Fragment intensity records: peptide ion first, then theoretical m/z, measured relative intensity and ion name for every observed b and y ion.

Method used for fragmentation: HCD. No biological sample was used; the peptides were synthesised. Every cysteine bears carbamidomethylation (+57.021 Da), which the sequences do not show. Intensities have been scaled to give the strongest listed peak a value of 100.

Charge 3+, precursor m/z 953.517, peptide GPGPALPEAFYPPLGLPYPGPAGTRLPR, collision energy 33
Peak: 155.081 / 22 b2
Peak: 175.119 / 13 y1
Peak: 212.103 / 11 b3
Peak: 272.172 / 7 y2
Peak: 380.193 / 16 b5
Peak: 385.256 / 4 y3
Peak: 493.277 / 11 b6
Peak: 511.299 / 13 y10²⁺
Peak: 641.357 / 16 y12²⁺
Peak: 726.410 / 3 y14²⁺
Peak: 831.478 / 6 y16²⁺
Peak: 880.004 / 52 y17²⁺
Peak: 961.536 / 17 y18²⁺
Peak: 1021.590 / 3 y10
Peak: 1035.070 / 12 y19²⁺
Peak: 1070.589 / 13 y20²⁺
Peak: 1100.541 / 4 b11
Peak: 1183.636 / 50 y22²⁺
Peak: 1184.653 / 100 y11
Peak: 1281.706 / 8 y12

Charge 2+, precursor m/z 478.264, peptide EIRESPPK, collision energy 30
Peak: 147.113 / 57 y1
Peak: 244.166 / 96 y2
Peak: 341.218 / 8 y3
Peak: 356.685 / 18 b6²⁺
Peak: 399.235 / 10 b3
Peak: 405.211 / 5 b7²⁺
Peak: 413.743 / 4 y7²⁺
Peak: 615.310 / 22 b5
Peak: 712.362 / 100 b6

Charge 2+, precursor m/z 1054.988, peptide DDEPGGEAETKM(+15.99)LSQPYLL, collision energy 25
Peak: 231.061 / 5 b2
Peak: 245.186 / 7 y2
Peak: 360.104 / 5 b3
Peak: 505.302 / 100 y4
Peak: 571.199 / 2 b6
Peak: 633.361 / 7 y5
Peak: 700.242 / 6 b7
Peak: 705.371 / 6 y12²⁺
Peak: 720.393 / 3 y6
Peak: 738.812 / 2 b14²⁺
Peak: 771.279 / 5 b8
Peak: 802.841 / 10 b15²⁺
Peak: 833.477 / 2 y7
Peak: 851.367 / 8 b16²⁺
Peak: 875.440 / 47 y16²⁺
Peak: 900.322 / 6 b9
Peak: 932.899 / 22 b17²⁺
Peak: 989.441 / 23 b18²⁺
Peak: 1001.369 / 4 b10
Peak: 1108.607 / 3 y9
Peak: 1209.655 / 4 y10
Peak: 1338.697 / 3 y11
Peak: 1389.584 / 4 b13
Peak: 1476.616 / 2 b14
Peak: 1604.674 / 5 b15

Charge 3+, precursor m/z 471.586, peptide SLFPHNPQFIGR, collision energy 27
Peak: 175.119 / 12 y1
Peak: 201.123 / 45 b2
Peak: 232.140 / 6 y2
Peak: 345.224 / 13 y3
Peak: 348.192 / 5 b3
Peak: 359.206 / 8 y6²⁺
Peak: 416.227 / 5 y7²⁺
Peak: 484.757 / 100 y8²⁺
Peak: 492.293 / 27 y4
Peak: 533.283 / 87 y9²⁺
Peak: 606.817 / 75 y10²⁺
Peak: 620.352 / 7 y5
Peak: 717.404 / 68 y6
Peak: 831.447 / 44 y7
Peak: 968.506 / 12 y8

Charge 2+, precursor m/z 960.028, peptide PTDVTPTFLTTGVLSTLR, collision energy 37
Peak: 175.119 / 23 y1
Peak: 199.108 / 18 b2
Peak: 314.135 / 67 b3
Peak: 413.203 / 18 b4
Peak: 745.457 / 11 y7
Peak: 846.504 / 11 y8
Peak: 947.552 / 16 y9
Peak: 1060.636 / 16 y10
Peak: 1207.704 / 15 y11
Peak: 1405.805 / 100 y13
Peak: 1506.853 / 28 y14

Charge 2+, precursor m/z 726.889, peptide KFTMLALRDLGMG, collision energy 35
Peak: 207.080 / 10 y2
Peak: 264.101 / 3 y3
Peak: 276.171 / 43 b2
Peak: 377.218 / 12 b3
Peak: 481.286 / 3 b8²⁺
Peak: 508.259 / 8 b4
Peak: 538.800 / 11 b9²⁺
Peak: 595.342 / 5 b10²⁺
Peak: 621.343 / 7 b5
Peak: 623.852 / 11 b11²⁺
Peak: 648.313 / 17 y6
Peak: 689.373 / 7 b12²⁺
Peak: 692.380 / 5 b6
Peak: 761.397 / 28 y7
Peak: 805.464 / 2 b7
Peak: 832.435 / 77 y8
Peak: 945.519 / 58 y9
Peak: 961.565 / 2 b8
Peak: 1076.559 / 49 y10
Peak: 1177.607 / 100 y11
Peak: 1246.698 / 6 b11
Peak: 1324.675 / 44 y12

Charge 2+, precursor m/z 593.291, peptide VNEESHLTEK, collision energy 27
Peak: 147.113 / 10 y1
Peak: 214.119 / 40 b2
Peak: 276.155 / 7 y2
Peak: 343.161 / 14 b3
Peak: 357.693 / 1 y6²⁺
Peak: 377.203 / 18 y3
Peak: 422.214 / 1 y7²⁺
Peak: 455.717 / 1 b8²⁺
Peak: 472.204 / 5 b4
Peak: 486.735 / 16 y8²⁺
Peak: 490.287 / 11 y4
Peak: 520.238 / 1 b9²⁺
Peak: 543.757 / 100 y9²⁺
Peak: 559.236 / 1 b5
Peak: 627.346 / 11 y5
Peak: 696.295 / 5 b6
Peak: 714.378 / 30 y6
Peak: 809.379 / 10 b7
Peak: 843.421 / 31 y7
Peak: 910.427 / 5 b8
Peak: 972.463 / 57 y8
Peak: 1039.469 / 8 b9
Peak: 1086.506 / 18 y9